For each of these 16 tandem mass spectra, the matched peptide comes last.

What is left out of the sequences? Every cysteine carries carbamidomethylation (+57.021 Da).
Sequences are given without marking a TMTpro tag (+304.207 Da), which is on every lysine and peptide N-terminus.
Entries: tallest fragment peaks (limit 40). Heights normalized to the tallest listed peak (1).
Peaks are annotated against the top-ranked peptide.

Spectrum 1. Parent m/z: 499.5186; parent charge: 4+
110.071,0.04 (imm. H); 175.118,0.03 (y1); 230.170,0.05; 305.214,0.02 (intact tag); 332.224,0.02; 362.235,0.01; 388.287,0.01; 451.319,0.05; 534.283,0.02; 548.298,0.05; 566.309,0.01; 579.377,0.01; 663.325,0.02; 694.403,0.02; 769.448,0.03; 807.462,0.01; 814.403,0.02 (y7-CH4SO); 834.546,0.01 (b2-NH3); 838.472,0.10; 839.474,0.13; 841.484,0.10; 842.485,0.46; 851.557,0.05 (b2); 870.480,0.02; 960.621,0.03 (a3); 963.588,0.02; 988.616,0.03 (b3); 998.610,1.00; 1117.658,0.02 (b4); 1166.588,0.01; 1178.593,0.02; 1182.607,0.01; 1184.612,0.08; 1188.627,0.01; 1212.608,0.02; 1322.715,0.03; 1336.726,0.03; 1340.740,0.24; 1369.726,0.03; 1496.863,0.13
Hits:
- KNHEEEM(ox)NALR [probable, 90%]
Precursor mass error: -2.4 ppm
Measured neutral mass: 1994.045 Da

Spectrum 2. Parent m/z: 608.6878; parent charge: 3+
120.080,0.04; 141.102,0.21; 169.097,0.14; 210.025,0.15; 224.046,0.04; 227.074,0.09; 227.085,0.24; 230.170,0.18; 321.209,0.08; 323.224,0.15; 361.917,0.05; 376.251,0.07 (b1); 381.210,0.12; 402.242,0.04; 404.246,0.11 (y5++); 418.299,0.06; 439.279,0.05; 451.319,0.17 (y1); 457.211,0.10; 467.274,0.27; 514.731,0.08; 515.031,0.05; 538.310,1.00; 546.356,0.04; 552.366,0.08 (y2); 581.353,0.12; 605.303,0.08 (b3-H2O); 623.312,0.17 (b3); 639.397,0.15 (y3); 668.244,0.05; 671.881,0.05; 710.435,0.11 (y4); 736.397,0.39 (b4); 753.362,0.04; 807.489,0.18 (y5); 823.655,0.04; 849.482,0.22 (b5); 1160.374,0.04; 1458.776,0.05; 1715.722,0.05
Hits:
- ACSLLPAPASTK [secure, 99%]
Precursor mass error: -3.1 ppm
Organism: Rattus norvegicus
Measured neutral mass: 1823.042 Da

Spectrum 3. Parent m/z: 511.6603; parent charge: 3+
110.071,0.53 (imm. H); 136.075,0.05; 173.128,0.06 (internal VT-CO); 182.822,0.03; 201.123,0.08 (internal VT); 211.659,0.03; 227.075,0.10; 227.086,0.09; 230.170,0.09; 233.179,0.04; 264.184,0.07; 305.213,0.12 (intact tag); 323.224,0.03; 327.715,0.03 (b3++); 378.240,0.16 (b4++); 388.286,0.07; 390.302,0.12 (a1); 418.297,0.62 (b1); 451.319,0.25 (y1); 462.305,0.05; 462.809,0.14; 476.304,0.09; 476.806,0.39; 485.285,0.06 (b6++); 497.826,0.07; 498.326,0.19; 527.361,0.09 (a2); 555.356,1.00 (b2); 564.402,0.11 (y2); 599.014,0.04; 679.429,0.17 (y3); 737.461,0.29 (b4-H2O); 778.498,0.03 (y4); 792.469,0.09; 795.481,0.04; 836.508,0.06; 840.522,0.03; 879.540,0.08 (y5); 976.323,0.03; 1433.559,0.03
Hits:
- IHVTVDLK [secure, 99%]
Precursor mass error: +0.5 ppm
Organism: Rattus norvegicus
Measured neutral mass: 1531.959 Da

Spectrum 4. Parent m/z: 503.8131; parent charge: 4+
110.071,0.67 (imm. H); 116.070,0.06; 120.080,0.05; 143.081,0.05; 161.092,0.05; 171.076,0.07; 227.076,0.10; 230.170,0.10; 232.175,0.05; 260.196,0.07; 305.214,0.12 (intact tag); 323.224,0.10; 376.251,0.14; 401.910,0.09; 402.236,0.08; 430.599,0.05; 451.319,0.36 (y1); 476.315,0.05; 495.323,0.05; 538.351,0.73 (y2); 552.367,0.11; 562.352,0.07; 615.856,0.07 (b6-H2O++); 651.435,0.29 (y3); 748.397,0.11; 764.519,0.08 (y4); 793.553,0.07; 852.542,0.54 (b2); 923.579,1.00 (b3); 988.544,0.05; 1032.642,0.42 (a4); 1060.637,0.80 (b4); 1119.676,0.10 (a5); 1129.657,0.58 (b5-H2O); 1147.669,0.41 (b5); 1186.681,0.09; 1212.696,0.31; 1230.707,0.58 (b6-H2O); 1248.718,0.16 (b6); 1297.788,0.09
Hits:
- KDAHSTLLSK [secure, 99%]
Precursor mass error: -0.7 ppm
Organism: Rattus norvegicus
Measured neutral mass: 2011.223 Da

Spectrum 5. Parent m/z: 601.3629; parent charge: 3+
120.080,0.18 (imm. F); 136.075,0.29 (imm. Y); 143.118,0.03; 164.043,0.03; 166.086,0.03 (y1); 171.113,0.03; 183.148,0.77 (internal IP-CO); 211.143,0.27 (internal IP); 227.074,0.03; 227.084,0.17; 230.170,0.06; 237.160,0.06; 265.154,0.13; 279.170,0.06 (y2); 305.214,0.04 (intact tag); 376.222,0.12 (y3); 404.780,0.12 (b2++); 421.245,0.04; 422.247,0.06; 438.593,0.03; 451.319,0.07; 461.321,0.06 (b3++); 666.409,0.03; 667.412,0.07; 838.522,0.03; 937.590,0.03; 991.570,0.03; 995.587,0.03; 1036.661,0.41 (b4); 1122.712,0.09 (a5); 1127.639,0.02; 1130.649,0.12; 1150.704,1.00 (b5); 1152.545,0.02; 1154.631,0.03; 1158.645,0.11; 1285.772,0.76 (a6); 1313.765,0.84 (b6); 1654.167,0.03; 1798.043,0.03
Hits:
- AKIDNYIPIF [secure, 99%]
Precursor mass error: +1.9 ppm
Organism: Rattus norvegicus
Measured neutral mass: 1801.067 Da

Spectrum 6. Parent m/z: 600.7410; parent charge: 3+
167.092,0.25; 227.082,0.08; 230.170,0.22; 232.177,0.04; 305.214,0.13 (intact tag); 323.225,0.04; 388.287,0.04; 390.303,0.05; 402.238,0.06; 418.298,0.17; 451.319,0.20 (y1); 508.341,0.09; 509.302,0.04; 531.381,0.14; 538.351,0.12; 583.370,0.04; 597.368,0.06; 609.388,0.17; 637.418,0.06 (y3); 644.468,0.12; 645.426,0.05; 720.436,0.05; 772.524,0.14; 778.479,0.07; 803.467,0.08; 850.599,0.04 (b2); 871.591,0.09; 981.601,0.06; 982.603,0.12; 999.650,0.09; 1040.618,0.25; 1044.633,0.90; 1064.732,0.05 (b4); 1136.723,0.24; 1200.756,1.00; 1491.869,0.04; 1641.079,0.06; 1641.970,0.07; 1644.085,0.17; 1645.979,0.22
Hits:
- KIITVSVK [probable, 85%]
Precursor mass error: -3.0 ppm
Measured neutral mass: 1799.201 Da

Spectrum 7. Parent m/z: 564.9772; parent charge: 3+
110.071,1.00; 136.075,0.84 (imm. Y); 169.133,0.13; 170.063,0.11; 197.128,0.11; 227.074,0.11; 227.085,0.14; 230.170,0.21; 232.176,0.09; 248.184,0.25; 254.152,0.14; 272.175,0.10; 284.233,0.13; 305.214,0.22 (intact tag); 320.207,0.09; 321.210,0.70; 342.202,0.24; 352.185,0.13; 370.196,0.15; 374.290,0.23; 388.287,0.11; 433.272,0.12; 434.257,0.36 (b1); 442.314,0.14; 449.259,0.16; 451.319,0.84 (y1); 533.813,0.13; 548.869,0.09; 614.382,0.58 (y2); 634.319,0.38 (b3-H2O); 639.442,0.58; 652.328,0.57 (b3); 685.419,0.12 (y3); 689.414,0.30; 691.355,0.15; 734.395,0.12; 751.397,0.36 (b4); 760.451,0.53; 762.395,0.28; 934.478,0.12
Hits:
- EMSVQEAYK [secure, 99%]
Precursor mass error: +2.8 ppm
Organism: Rattus norvegicus
Measured neutral mass: 1691.910 Da

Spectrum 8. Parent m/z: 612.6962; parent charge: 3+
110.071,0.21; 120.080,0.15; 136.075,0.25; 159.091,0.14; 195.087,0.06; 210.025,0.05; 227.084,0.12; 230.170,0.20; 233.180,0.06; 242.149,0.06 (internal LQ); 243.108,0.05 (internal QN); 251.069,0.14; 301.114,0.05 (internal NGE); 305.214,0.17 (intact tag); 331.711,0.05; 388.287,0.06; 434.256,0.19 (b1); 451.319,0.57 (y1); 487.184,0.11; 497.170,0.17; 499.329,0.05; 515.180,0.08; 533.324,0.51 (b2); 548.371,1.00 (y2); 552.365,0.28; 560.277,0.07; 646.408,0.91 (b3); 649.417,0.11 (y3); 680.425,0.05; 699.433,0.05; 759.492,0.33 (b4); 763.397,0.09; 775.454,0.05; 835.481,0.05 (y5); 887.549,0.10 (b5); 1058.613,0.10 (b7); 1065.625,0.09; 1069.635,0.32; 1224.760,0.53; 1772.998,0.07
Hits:
- EVLLQNGETPK [secure, 99%]
Precursor mass error: +1.0 ppm
Organism: Rattus norvegicus
Measured neutral mass: 1835.067 Da

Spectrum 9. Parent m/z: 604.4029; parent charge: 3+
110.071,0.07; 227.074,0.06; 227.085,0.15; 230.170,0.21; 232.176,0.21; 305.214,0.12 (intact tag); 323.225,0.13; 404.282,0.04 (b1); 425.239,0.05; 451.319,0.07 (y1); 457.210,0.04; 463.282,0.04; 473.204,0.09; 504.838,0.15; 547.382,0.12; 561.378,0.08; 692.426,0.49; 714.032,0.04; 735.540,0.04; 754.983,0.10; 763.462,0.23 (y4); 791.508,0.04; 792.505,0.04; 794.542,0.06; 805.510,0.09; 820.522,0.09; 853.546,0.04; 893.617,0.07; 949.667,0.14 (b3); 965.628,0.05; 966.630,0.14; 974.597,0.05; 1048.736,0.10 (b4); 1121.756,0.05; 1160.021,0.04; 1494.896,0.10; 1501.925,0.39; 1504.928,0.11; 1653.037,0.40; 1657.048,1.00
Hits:
- VKLVPNTK [probable, 90%]
Precursor mass error: +0.4 ppm
Measured neutral mass: 1810.187 Da

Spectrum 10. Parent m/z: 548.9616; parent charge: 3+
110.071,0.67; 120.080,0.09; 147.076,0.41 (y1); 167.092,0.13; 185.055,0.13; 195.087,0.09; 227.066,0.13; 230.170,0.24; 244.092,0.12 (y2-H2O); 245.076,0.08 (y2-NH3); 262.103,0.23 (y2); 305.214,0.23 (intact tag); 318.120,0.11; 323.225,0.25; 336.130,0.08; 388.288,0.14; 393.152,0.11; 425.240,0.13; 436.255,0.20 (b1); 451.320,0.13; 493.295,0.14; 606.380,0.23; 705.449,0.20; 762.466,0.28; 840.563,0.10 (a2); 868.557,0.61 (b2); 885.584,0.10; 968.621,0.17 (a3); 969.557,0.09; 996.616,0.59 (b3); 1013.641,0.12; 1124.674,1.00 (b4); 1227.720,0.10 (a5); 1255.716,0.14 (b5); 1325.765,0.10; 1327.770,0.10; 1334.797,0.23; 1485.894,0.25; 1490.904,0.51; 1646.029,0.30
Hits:
- MKQQMQDQ [secure, 99%]
Precursor mass error: +0.6 ppm
Measured neutral mass: 1643.863 Da

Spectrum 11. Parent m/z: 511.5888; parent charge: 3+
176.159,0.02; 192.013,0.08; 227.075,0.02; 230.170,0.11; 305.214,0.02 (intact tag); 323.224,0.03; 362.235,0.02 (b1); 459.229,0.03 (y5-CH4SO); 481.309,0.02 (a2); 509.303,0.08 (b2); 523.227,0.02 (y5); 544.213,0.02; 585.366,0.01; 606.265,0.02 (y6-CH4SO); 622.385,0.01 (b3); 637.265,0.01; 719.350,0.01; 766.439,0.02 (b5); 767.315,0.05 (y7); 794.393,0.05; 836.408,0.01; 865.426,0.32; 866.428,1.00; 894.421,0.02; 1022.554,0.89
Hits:
- GFLSGPM(ox)GSGM(ox)R [probable, 90%]
Precursor mass error: -0.1 ppm
Measured neutral mass: 1531.745 Da

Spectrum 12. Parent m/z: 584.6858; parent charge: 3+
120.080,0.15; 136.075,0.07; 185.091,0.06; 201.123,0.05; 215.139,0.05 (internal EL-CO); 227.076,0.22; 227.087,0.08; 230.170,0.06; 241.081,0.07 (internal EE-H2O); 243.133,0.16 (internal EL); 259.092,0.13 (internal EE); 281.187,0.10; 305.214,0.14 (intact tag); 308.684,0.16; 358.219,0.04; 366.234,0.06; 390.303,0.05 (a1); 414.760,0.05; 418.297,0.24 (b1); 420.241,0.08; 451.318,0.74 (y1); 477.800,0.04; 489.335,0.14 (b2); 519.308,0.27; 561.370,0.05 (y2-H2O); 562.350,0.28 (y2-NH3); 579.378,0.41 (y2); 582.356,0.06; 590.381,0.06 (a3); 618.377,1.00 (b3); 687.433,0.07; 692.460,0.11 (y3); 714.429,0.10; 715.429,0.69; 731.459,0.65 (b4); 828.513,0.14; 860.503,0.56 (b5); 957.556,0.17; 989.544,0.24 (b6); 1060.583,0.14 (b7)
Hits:
- LAELEEALQK [secure, 99%]
Precursor mass error: +1.7 ppm
Organism: Homo sapiens
Measured neutral mass: 1751.036 Da

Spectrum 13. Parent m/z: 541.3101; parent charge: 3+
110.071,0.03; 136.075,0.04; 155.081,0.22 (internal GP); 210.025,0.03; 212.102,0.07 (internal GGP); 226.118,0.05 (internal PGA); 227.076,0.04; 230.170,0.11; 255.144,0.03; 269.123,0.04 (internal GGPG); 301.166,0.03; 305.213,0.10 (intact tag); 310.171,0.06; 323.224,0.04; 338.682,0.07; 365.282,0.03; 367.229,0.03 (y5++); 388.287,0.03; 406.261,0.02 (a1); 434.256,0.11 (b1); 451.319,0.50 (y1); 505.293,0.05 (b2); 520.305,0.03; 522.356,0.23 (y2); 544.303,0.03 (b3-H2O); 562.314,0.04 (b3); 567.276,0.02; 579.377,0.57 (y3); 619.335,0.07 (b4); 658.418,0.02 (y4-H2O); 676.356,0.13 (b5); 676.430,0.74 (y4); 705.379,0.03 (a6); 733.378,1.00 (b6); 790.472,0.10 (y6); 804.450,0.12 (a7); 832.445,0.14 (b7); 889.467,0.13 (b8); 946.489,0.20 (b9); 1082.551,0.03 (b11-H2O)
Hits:
- EAGGGGVGGPGAK [secure, 99%]
Precursor mass error: +0.3 ppm
Organism: Rattus norvegicus
Measured neutral mass: 1620.908 Da

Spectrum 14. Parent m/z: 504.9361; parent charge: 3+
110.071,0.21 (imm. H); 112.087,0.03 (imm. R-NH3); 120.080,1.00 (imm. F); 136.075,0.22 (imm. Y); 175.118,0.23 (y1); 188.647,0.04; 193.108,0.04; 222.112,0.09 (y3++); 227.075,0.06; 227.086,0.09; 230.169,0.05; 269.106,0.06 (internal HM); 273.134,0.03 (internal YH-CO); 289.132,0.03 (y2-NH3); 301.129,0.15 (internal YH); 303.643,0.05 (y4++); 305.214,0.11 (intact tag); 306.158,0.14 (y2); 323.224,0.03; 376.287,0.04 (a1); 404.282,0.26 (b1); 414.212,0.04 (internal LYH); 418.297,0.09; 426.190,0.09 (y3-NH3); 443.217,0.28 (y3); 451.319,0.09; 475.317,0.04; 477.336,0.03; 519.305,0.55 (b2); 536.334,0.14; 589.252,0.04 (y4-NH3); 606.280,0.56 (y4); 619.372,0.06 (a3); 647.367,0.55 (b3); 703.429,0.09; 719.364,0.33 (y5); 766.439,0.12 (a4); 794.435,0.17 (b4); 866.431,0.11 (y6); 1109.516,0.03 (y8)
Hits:
- VDQFLYHMR [secure, 99%]
Precursor mass error: -1.0 ppm
Organism: Rattus norvegicus
Measured neutral mass: 1511.786 Da

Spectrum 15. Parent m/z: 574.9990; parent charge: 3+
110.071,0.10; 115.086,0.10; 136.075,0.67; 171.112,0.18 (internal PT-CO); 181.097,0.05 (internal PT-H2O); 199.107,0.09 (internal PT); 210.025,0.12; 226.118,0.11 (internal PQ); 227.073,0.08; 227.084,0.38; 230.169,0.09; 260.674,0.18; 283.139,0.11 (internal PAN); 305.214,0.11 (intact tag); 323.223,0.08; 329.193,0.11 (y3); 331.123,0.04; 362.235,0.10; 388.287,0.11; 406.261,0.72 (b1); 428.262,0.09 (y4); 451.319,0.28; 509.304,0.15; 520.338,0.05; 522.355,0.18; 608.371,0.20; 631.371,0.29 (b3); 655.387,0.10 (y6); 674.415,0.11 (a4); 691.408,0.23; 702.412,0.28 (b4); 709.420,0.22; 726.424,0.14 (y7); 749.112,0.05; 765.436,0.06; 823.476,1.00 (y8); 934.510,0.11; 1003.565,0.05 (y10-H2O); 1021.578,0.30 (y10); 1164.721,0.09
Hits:
- TPQAPTPANLVGPR [secure, 99%]
Precursor mass error: +0.2 ppm
Measured neutral mass: 1721.975 Da

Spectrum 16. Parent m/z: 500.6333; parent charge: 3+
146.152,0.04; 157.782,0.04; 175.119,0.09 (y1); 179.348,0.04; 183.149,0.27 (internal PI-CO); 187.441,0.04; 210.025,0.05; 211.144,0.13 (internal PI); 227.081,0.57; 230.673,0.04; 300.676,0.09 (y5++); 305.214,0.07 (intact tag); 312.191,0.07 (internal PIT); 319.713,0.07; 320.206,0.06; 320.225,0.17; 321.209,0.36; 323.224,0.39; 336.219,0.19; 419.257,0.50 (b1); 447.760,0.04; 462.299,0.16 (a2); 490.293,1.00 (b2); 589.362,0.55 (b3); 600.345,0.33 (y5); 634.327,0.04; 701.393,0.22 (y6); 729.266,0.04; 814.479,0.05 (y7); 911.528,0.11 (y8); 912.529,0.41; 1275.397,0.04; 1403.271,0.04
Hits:
- NAVPITPTLNR [secure, 99%]
Precursor mass error: -0.8 ppm
Organism: Bos taurus
Measured neutral mass: 1498.878 Da

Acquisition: Taxonomy: Rattus norvegicus. Enzymatic digestion was performed using trypsin. MS instrument: Orbitrap Exploris 480. Peaks come from MaxQuant's processed lists, in which most multiply charged fragments are given as 1+.